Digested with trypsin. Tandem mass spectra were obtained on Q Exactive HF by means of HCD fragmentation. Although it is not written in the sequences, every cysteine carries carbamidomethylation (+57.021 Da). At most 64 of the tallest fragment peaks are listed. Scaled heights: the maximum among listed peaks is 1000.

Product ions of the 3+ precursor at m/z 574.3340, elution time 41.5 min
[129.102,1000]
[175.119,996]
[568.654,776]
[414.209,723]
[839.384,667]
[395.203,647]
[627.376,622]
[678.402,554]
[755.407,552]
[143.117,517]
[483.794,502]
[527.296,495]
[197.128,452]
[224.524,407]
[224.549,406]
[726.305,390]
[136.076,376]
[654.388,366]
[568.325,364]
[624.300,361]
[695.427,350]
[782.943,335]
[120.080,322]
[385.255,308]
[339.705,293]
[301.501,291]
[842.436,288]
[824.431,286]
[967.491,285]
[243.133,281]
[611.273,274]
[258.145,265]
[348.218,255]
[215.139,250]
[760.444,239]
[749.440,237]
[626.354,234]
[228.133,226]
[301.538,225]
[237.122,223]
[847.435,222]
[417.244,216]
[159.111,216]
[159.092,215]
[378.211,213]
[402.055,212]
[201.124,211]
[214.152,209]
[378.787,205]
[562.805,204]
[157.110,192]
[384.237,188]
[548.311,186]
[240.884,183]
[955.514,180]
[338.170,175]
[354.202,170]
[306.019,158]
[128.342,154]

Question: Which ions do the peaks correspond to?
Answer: 175.119: y(1)+, 385.255: y(3)+, 695.427: y(6)+, 348.218: y(6)++, 483.794: y(9)++, 548.311: y(10)++, 654.388: y(12)++, 782.943: y(15)++, 414.209: b(4)+, 527.296: b(5)+, 626.354: b(6)+, 755.407: b(7)+, 378.211: b(7)++, 842.436: b(8)+, 955.514: b(9)+, 157.110: y(1)-H2O+, 678.402: y(6)-NH3+, 339.705: y(6)-NH3++, 749.440: y(7)-NH3+, 824.431: b(8)-H2O+, 568.325: prec-H2O+++, 568.654: prec-NH3+++, 201.124: internal SL

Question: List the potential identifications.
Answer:
1. RAADLVESLAPGRPLR - 99%
Probably mixed in: QLVEDGIKLDTDGYR, charge 3, m/z 574.63; its peaks: 395.203: y(3)+, 611.273: y(5)+, 726.305: y(6)+, 839.384: y(7)+